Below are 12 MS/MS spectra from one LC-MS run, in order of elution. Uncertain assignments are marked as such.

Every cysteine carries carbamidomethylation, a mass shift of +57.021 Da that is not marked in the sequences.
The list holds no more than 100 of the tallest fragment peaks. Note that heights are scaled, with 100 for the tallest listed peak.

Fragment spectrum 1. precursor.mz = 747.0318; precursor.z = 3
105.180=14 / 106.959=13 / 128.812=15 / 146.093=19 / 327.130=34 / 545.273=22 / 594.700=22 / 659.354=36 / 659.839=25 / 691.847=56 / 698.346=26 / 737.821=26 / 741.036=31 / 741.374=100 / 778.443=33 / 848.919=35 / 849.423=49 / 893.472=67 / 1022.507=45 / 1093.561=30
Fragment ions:
778.443	y7
893.472	y8
1022.507	y9
1093.561	y10
691.847	y13++
741.374	y14++
848.919	y16++
327.130	b3-NH3
741.036	precursor-H2O+++
849.423	y16++ iso1
Putative IDs:
  QQSAQSQVSTTAEN(+0.98)KTTTTAR, 0.90
PTMs: deamidation on N14; Share of listed intensity explained: 69%; Observed mass: 2238.074 Da

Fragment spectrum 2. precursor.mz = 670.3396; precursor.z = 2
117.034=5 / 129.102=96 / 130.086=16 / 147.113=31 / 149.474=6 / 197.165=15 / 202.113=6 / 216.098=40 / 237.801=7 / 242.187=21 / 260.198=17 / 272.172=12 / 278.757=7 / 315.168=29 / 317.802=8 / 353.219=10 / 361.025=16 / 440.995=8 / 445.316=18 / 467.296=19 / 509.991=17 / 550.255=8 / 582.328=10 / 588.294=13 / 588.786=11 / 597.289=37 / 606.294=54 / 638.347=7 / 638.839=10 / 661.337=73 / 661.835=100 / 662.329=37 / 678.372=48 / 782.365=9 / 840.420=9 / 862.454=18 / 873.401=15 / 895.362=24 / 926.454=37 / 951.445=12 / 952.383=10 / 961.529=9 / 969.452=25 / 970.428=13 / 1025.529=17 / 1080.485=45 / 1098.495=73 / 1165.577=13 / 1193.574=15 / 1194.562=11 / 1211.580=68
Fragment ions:
147.113	y1
260.198	y2
445.316	y4
582.328	y5
840.420	y7
969.452	y8
1098.495	y9
1211.580	y10
606.294	y10++
242.187	b2
895.362	b7
952.383	b8
1080.485	b9
1193.574	b10
597.289	b10++
129.102	y1-H2O
130.086	y1-NH3
951.445	y8-H2O
1194.562	y10-NH3
353.219	b3-H2O
1165.577	a10
661.337	precursor-H2O++
661.835	precursor-NH3++
Putative IDs:
  KLEEEEDGKLK + a sodium ion in place of a proton (+21.982 Da) (site open), 0.90
Observed mass: 1338.665 Da

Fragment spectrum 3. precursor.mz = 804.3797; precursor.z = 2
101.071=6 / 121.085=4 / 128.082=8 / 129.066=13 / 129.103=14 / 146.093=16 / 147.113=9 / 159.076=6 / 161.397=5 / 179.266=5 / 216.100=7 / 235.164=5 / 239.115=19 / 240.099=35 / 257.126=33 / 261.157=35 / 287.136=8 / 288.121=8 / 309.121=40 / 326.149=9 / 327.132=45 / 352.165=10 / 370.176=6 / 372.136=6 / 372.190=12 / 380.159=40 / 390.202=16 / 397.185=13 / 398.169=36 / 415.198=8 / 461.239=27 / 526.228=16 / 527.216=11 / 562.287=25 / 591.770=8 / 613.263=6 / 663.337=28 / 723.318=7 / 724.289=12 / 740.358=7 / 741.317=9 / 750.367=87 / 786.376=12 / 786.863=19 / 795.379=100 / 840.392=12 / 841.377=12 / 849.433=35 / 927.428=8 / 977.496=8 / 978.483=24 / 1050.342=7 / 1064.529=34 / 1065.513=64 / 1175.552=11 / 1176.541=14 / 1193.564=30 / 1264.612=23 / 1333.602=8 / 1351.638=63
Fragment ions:
147.113	y1
261.157	y2
390.202	y3
461.239	y4
562.287	y5
663.337	y6
750.367	y7
849.433	y8
978.483	y9
1065.513	y10
1193.564	y11
1264.612	y12
1351.638	y13
740.358	y14++
257.126	b2
415.198	b4
129.103	y1-H2O
372.190	y3-H2O
1175.552	y11-H2O
1176.541	y11-NH3
239.115	b2-H2O
240.099	b2-NH3
326.149	b3-H2O
327.132	b3-NH3
397.185	b4-H2O
398.169	b4-NH3
526.228	b5-NH3
613.263	b6-NH3
741.317	b7-H2O
840.392	b8-H2O
841.377	b8-NH3
927.428	b9-H2O
101.071	a1
795.379	precursor-H2O++
159.076	internal-SA
216.100	internal-QS
287.136	internal-QSA
Putative IDs:
  QQSAQSQ(+0.98)VSTTAENK, 0.75
  QQSAQ(+0.98)SQVSTTAENK, 0.25
Localization is not certain.
Observed mass: 1606.745 Da

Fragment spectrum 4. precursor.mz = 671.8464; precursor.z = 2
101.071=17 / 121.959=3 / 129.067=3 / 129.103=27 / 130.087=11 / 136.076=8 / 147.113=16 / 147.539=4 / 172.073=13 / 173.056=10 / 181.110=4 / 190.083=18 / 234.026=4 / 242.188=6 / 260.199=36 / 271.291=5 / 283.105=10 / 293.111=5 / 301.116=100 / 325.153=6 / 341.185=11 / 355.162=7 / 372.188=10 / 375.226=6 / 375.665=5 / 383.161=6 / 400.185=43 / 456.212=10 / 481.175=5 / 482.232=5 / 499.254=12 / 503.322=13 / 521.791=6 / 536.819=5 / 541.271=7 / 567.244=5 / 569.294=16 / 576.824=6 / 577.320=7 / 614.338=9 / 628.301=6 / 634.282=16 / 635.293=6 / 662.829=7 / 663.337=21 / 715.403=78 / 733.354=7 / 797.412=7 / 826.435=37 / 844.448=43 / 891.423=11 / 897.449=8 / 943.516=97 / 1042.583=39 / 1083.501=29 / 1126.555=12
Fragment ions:
147.113	y1
260.199	y2
375.226	y3
503.322	y4
715.403	y6
844.448	y7
943.516	y8
1042.583	y9
521.791	y9++
614.338	y11++
173.056	b2
301.116	b3
400.185	b4
499.254	b5
628.301	b6
1083.501	b10
129.103	y1-H2O
130.087	y1-NH3
242.188	y2-H2O
826.435	y7-H2O
576.824	y10-H2O++
283.105	b3-H2O
383.161	b4-NH3
482.232	b5-NH3
372.188	a4
663.337	precursor-NH3++
341.185	internal-PDK
456.212	internal-PDKD
569.294	internal-PDKDL
101.071	immonium Q
Putative IDs:
  N(+0.98)GQVVEPDKDLK, 0.95
PTMs: deamidation on N1; Share of listed intensity explained: 79%; Observed mass: 1341.678 Da

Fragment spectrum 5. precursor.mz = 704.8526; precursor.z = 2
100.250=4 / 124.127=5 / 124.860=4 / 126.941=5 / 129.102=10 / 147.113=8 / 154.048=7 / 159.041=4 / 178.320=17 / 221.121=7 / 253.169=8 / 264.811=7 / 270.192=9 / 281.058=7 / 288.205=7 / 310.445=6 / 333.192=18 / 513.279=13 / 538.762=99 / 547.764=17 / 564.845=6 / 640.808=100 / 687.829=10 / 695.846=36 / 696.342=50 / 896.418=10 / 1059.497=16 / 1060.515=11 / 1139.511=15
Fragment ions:
147.113	y1
333.192	y2
896.418	y6
1139.511	y8
270.192	b2
513.279	b4
538.762	b8++
129.102	y1-H2O
253.169	b2-NH3
695.846	precursor-H2O++
696.342	precursor-NH3++
Putative IDs:
  IRNQ(+0.98)YREDWK, 0.60
  IRN(+0.98)QYREDWK, 0.05
  none of these, 0.35
Localization is not certain.
Observed mass: 1407.691 Da

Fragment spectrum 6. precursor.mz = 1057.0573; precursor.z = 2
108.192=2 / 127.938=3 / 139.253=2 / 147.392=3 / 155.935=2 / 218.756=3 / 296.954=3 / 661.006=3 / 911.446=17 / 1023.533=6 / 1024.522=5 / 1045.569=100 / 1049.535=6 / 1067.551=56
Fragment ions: nothing assigned
Putative IDs: unknown
Observed mass: 2112.100 Da

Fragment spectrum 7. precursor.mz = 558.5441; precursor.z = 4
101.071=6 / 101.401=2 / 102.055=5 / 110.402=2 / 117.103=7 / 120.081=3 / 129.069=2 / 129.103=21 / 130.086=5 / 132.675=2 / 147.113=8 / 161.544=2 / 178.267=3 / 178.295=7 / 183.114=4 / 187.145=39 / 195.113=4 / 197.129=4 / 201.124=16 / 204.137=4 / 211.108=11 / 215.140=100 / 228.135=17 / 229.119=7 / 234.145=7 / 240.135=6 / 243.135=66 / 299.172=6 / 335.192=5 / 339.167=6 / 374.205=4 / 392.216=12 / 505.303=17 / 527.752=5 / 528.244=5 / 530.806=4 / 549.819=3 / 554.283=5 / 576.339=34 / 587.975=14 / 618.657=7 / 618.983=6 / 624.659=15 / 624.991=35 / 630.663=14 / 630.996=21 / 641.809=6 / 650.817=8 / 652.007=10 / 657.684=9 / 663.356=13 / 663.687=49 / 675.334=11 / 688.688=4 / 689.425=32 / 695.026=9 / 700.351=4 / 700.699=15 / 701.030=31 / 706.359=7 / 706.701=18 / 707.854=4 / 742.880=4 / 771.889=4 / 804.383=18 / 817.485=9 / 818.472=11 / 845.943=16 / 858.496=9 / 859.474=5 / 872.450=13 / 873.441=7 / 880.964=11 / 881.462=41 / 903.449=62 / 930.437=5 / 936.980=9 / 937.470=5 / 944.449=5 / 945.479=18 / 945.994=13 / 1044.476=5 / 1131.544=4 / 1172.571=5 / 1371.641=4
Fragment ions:
147.113	y1
234.145	y2
335.192	y3
392.216	y4
505.303	y5
576.339	y6
689.425	y7
817.485	y8
530.806	y10++
845.943	y15++
881.462	y16++
587.975	y16+++
945.479	y17++
630.663	y17+++
663.687	y18+++
706.701	y19+++
243.135	b2
707.854	b12++
771.889	b13++
129.103	y1-H2O
130.086	y1-NH3
374.205	y4-H2O
872.450	y16-H2O++
936.980	y17-NH3++
215.140	a2
554.283	precursor-NH3++++
201.124	internal-EV-CO
211.108	internal-EV-H2O
228.135	internal-VQ
229.119	internal-EV
299.172	internal-VQA
101.071	immonium Q
102.055	immonium E
630.996	y17+++ iso1
Putative IDs:
  LEVQATDREEN(+0.98)KQIALGTSK, 0.80
  LEVQATDREENKQ(+0.98)IALGTSK, 0.15
Localization is not certain.
Observed mass: 2230.147 Da

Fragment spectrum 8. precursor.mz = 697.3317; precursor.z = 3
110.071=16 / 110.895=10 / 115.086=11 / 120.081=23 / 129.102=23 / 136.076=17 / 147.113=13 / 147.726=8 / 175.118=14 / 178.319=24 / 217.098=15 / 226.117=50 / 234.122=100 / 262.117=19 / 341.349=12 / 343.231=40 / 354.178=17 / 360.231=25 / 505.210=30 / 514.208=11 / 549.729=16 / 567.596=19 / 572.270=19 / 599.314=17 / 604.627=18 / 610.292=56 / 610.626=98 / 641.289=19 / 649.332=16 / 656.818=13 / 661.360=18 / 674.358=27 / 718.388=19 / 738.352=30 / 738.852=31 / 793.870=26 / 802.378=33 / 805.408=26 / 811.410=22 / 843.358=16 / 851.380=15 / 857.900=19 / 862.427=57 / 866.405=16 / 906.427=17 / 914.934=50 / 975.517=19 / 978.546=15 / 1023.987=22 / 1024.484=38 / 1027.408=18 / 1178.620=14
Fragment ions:
147.113	y1
360.231	y3
674.358	y6
811.410	y7
599.314	y10++
656.818	y11++
738.352	y12++
802.378	y13++
866.405	y14++
914.934	y15++
610.292	y15+++
262.117	b2
129.102	y1-H2O
793.870	y13-NH3++
857.900	y14-NH3++
906.427	y15-NH3++
234.122	a2
110.071	immonium H
120.081	immonium F
136.076	immonium Y
610.626	y15+++ iso1
738.852	y12++ iso1
Putative IDs:
  NFPQQYDLCIHAQN(+0.98)GRK, 0.95
  NFPQQYDLCIHAQ(+0.98)NGRK, 0.05
Localization is not certain.
PTMs: deamidation on N14; Share of listed intensity explained: 52%; Observed mass: 2088.973 Da

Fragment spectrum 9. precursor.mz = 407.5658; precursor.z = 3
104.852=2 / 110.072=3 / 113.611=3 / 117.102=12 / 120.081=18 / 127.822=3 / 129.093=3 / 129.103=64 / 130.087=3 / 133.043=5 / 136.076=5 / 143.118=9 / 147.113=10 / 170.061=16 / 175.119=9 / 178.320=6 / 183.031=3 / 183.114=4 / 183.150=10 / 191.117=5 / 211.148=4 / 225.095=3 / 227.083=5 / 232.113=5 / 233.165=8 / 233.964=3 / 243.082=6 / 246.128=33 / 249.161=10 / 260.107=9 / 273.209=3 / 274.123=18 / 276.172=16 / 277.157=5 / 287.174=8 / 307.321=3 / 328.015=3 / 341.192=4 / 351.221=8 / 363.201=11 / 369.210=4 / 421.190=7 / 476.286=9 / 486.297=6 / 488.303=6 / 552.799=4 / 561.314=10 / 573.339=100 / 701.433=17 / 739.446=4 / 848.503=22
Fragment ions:
175.119	y1
363.201	y3
476.286	y4
573.339	y5
287.174	y5++
701.433	y6
351.221	y6++
848.503	y7
561.314	y9++
260.107	b2
552.799	y9-NH3++
232.113	a2
246.128	internal-CL-CO
274.123	internal-CL
276.172	internal-FK
421.190	internal-CLF
120.081	immonium F
133.043	immonium C(cam)
Putative IDs:
  VCLFKPITSR, 0.99
PTMs: only the fixed ones; Share of listed intensity explained: 56%; Observed mass: 1219.676 Da

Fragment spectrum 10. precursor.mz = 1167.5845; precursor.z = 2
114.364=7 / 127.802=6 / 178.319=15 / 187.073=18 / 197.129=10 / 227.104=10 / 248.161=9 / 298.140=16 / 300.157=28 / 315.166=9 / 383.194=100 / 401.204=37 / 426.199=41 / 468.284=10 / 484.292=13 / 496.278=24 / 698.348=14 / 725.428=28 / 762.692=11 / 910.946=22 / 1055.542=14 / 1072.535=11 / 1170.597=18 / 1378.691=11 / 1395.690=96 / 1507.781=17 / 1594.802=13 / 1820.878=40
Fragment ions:
248.161	y2
484.292	y4
725.428	y7
1055.542	y10
1170.597	y11
1395.690	y13
698.348	y13++
1594.802	y15
1820.878	y17
910.946	y17++
187.073	b2
300.157	b3
401.204	b4
383.194	b4-H2O
496.278	b5-H2O
227.104	internal-PE
298.140	internal-PEA
426.199	internal-PEAQ
Putative IDs:
  DALTLPEAQPQN(+0.98)SENGALHVTK, 0.50
  DALTLPEAQPQNSEN(+0.98)GALHVTK, 0.40
  DALTLPEAQPQ(+0.98)NSENGALHVTK, 0.05
Localization is not certain.
Observed mass: 2333.154 Da

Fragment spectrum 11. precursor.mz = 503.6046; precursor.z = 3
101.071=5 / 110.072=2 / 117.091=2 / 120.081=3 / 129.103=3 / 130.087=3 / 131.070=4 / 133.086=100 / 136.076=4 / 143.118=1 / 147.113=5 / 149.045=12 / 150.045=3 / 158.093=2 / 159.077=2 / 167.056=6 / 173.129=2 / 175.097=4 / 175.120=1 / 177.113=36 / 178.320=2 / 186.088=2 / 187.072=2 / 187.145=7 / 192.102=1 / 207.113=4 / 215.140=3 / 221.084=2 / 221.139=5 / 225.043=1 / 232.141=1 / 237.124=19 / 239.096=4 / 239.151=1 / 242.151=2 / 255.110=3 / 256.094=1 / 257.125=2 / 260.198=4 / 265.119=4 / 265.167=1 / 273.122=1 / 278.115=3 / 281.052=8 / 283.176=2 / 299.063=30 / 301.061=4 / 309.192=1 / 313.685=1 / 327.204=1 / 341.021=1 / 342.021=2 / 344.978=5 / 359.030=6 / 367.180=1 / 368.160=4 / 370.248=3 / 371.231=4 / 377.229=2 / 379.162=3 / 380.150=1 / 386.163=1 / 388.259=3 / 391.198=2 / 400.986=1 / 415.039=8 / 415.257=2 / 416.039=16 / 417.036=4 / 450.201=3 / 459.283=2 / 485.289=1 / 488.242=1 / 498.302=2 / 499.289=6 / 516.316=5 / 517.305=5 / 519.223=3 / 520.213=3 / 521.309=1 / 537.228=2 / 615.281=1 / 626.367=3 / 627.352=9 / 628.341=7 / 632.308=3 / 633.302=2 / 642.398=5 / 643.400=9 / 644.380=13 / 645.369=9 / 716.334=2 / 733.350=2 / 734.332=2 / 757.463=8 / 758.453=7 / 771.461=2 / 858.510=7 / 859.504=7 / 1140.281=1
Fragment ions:
147.113	y1
260.198	y2
388.259	y3
516.316	y4
644.380	y5
757.463	y6
858.510	y7
377.229	y10+++
265.119	b2
379.162	b3
450.201	b4
537.228	b5
129.103	y1-H2O
130.087	y1-NH3
370.248	y3-H2O
371.231	y3-NH3
498.302	y4-H2O
499.289	y4-NH3
627.352	y5-NH3
521.309	y9-NH3++
519.223	b5-H2O
520.213	b5-NH3
632.308	b6-H2O
733.350	b7-H2O
734.332	b7-NH3
237.124	a2
255.110	internal-NAS-H2O
273.122	internal-NAS
415.257	internal-SITL
101.071	immonium Q
136.076	immonium Y
Putative IDs:
  TYNASITLQQQLK at M+1, 0.80
  none of these, 0.20
Observed mass: 1507.792 Da (M+1 peak)

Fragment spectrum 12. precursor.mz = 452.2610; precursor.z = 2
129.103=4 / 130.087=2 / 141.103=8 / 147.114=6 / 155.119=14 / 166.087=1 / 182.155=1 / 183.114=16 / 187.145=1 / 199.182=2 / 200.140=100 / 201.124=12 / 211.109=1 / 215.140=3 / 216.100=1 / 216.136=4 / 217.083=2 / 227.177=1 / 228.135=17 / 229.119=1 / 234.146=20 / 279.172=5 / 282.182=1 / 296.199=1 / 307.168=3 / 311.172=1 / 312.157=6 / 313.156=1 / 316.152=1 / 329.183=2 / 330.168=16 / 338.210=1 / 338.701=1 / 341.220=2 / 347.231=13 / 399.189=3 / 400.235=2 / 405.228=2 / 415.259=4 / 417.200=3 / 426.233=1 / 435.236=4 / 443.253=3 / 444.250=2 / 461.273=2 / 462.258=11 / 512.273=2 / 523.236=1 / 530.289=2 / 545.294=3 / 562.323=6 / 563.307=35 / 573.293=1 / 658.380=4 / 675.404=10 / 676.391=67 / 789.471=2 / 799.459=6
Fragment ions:
147.114	y1
234.146	y2
347.231	y3
462.258	y4
563.307	y5
676.391	y6
338.701	y6++
789.471	y7
228.135	b2
341.220	b3
129.103	y1-H2O
130.087	y1-NH3
216.136	y2-H2O
444.250	y4-H2O
545.294	y5-H2O
658.380	y6-H2O
211.109	b2-NH3
200.140	a2
443.253	precursor-H2O++
183.114	internal-LS-H2O
187.145	internal-IT-CO
199.182	internal-II-CO
201.124	internal-LS
215.140	internal-IT
217.083	internal-TN(+0.98)
227.177	internal-II
229.119	internal-N(+0.98)L
312.157	internal-ITN(+0.98)-H2O
316.152	internal-N(+0.98)LS
330.168	internal-ITN(+0.98)
417.200	internal-TN(+0.98)LS
Putative IDs:
  NIITN(+0.98)LSK, 0.95
PTMs: deamidation on N5; Share of listed intensity explained: 81%; Observed mass: 902.507 Da

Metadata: Sample source (organism): Homo sapiens. Experimental condition: strain: HepG2; material: cell lysate; extract: biotinylated RNA probe streptavidin pull-down; fraction: gel band 03. Digestion of the proteins employed trypsin. Tandem mass spectra were obtained on Orbitrap Fusion Lumos.